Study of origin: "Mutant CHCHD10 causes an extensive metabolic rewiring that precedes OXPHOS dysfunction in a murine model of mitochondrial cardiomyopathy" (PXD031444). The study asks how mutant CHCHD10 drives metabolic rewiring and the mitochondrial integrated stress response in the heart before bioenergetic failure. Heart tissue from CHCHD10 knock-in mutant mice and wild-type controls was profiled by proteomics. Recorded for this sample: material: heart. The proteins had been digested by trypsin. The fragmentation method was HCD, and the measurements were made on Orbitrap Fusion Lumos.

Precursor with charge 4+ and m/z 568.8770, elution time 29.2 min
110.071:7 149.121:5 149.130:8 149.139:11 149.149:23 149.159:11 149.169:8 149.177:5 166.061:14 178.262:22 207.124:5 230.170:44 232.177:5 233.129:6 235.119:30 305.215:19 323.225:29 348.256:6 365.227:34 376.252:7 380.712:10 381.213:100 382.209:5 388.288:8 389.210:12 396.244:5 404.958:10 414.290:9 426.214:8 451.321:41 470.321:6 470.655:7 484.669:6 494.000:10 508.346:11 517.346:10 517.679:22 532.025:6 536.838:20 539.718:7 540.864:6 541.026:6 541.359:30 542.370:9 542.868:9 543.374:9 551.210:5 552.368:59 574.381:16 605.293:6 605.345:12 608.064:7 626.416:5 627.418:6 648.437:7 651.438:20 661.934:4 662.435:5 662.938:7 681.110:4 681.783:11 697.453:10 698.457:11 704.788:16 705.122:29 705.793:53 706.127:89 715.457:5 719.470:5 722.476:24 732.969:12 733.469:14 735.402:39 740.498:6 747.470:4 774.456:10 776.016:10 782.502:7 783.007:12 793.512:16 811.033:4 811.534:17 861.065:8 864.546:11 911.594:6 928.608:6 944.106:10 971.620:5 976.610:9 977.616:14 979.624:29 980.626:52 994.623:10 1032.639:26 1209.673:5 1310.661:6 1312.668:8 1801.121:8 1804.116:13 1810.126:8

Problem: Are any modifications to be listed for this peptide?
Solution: Yes, it bears a TMTpro tag on the N-terminus, a TMTpro tag on K2, a TMTpro tag on K3 and a TMTpro tag on K11.

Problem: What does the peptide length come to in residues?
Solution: Its length is 11 residues.

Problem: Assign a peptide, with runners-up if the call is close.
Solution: [+304.2071]-AK[+304.2071]K[+304.2071]PAAAAVTK[+304.2071] (very high, 99%)

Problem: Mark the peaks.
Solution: 305.215 [whole tag], 348.256 [a1], 376.252 [b1], 382.209 [int(PAAAA)], 414.290 [b3+++], 451.321 [y1], 470.321 [b5+++], 470.655 [b5+++ iso1], 494.000 [b6+++], 517.679 [b7+++], 541.359 [b8+++], 552.368 [y2], 574.381 [b9+++], 608.064 [b10+++], 651.438 [y3], 722.476 [y4], 732.969 [y9++], 733.469 [y9++ iso1], 740.498 [b6++], 776.016 [b7++], 793.512 [y5], 811.534 [b8++], 861.065 [b9++], 864.546 [y6], 911.594 [b10++], 1032.639 [y8]

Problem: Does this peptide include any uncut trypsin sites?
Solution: 1 skipped, after K2.

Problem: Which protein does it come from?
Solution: Histone H1.2 (H1-2, P15864), residues 158 to 168.

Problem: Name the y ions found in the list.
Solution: y1, y2, y3, y4, y5, y6, y8 and y9.

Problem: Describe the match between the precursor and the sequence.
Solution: The expected m/z is 568.8769, making the error +0.2 ppm.